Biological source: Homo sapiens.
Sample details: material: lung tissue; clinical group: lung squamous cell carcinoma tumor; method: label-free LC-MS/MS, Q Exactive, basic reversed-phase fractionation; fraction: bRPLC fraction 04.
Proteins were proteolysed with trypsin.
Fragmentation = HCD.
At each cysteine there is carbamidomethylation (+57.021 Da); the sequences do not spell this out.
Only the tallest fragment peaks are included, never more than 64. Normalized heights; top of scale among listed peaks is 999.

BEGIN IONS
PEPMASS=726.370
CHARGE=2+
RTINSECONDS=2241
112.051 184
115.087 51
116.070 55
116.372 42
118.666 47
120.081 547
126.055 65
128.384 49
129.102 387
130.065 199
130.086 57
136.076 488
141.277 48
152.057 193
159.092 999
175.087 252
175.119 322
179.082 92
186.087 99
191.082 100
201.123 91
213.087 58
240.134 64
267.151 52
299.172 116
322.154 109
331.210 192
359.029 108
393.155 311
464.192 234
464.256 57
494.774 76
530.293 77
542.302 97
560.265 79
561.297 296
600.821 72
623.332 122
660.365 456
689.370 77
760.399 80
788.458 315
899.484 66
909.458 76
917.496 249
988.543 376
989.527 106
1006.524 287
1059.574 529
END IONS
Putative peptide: [Carbamyl]-YWAAEKVTEGVR
Estimated confidence: 99%
Lower-ranked matches: none
Modifications: carbamylation on the N-terminus; Molecular formula: C65H98N18O20; Theoretical neutral mass: 1450.7205 Da; Intensity explained: 58%; Species: Homo sapiens; Measured neutral mass: 1450.725 Da
Peaks accounted for:
175.119: y(1)+
331.210: y(3)+
561.297: y(5)+
660.365: y(6)+
788.458: y(7)+
917.496: y(8)+
988.543: y(9)+
494.774: y(9)++
1059.574: y(10)+
530.293: y(10)++
623.332: y(11)++
393.155: b(2)+
464.192: b(3)+
899.484: y(8)-H2O+
179.082: a(1)+
201.123: int. VT
136.076: imm Y
159.092: imm W